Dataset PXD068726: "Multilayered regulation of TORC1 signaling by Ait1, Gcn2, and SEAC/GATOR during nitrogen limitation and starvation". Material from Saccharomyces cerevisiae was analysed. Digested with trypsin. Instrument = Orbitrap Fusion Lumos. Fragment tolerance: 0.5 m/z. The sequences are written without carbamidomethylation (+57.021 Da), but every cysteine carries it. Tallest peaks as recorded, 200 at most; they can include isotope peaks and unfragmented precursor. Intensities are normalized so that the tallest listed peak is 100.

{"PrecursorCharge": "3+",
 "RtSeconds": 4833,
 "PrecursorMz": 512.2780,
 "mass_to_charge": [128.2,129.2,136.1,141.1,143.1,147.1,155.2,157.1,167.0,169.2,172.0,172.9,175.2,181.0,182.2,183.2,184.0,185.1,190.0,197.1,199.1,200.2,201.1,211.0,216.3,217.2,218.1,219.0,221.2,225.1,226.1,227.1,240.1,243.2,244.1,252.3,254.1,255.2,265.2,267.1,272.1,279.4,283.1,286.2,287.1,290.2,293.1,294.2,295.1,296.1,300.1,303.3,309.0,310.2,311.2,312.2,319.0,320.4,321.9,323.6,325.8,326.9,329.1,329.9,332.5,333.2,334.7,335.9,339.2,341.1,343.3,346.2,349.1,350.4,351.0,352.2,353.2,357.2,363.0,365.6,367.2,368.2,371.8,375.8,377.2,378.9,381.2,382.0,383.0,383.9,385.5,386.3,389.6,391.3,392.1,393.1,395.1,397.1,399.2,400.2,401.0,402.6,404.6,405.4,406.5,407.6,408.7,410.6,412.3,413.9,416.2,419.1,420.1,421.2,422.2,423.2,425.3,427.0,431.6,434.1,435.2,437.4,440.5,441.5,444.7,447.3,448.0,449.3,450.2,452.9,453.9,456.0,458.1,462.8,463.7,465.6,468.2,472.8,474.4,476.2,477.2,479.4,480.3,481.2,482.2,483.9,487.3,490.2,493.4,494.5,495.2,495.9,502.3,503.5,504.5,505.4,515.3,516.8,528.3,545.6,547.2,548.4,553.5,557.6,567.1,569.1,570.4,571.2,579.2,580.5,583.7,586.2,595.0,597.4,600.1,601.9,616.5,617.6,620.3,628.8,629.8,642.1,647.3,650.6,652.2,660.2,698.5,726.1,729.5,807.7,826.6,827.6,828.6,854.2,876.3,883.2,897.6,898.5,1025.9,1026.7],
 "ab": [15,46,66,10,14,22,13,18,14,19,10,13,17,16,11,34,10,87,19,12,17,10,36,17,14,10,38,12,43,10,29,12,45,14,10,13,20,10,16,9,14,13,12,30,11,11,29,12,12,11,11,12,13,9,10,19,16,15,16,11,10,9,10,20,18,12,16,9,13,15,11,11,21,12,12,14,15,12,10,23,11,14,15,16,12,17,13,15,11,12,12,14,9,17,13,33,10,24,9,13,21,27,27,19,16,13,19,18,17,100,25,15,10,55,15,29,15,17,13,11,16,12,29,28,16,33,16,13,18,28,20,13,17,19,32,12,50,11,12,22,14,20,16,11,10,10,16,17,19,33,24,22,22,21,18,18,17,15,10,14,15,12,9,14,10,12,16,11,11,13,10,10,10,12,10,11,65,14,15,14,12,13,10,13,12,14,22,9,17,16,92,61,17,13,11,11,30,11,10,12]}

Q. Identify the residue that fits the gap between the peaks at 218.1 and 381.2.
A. Observed 163.1, residue mass 163.1, matched to tyrosine (Y).

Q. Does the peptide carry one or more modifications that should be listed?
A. No, none to report.

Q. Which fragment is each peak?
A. y1 = 147.1, y2 = 303.3, y3 = 416.2, y4 = 515.3, y5 = 616.5, y6 = 729.5, y7 = 826.6, y7++ = 413.9, y8 = 897.6, b2 = 218.1, b3 = 381.2, y1-H2O = 129.2, Imm-Y = 136.1, y5 iso1 = 617.6, y7 iso1 = 827.6, y8 iso1 = 898.5

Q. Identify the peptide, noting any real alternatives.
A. GCYEQAPLTVLRK, probability 0.99

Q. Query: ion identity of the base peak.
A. The peak at m/z 413.9 is assigned to y7++, which represents the last 7 residues (PLTVLRK), charge 2+.

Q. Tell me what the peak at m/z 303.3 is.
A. The peak at m/z 303.3 belongs to y2, i.e. the last 2 residues (RK), charge 1+.